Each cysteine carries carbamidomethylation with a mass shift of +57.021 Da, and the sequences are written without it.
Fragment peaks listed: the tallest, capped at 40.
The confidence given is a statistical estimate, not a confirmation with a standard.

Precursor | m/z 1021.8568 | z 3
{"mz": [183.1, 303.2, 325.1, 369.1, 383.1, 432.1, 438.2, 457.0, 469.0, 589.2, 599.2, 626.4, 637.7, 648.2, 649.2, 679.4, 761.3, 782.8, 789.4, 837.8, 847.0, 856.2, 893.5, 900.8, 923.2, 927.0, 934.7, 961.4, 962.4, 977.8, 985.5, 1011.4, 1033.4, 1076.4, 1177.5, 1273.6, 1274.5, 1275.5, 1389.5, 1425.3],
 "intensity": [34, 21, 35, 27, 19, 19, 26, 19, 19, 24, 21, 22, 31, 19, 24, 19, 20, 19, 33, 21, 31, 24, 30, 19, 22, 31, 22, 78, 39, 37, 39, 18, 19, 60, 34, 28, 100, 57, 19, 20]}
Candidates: {"ATFPINIESYKPLSLDPTN(+0.98)SILTDEQR": "85%", "other": "15%"}
Formula: C136H215N33O47 | Calculated mass: 3062.5448 Da | Mass error: +1.2 ppm | Share of listed intensity explained: 54% | Backbone bonds with an ion: 11 of 26 | Measured neutral mass: 3062.549 Da | Residues whose order the peaks leave open: A1-K11, P12-L15, T23-D24, Q26-R27
Interpreted peaks: 1274.5 -> y11 | 961.4 -> y8 | 1076.4 -> y9 | 1275.5 -> y11 iso1 | 985.5 -> b18-H2O²⁺ | 962.4 -> y8 iso1 | 1177.5 -> y10 | 637.7 -> y11²⁺ | 438.2 -> y7²⁺ | 589.2 -> y10²⁺ | 856.2 -> y7-H2O | 837.8 -> b15²⁺ | 303.2 -> y2 | 761.3 -> y6 | 648.2 -> y5 | 900.8 -> y16²⁺ | 1389.5 -> y12 | 432.1 -> y3

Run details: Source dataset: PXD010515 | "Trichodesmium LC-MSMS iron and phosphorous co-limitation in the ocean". Source organism: Trichodesmium erythraeum IMS101. Sample conditions: strain: IMS101. Enzyme used for proteolysis: trypsin. The mass spectrometer was Orbitrap Fusion. Fragment tolerance: 0.5 m/z.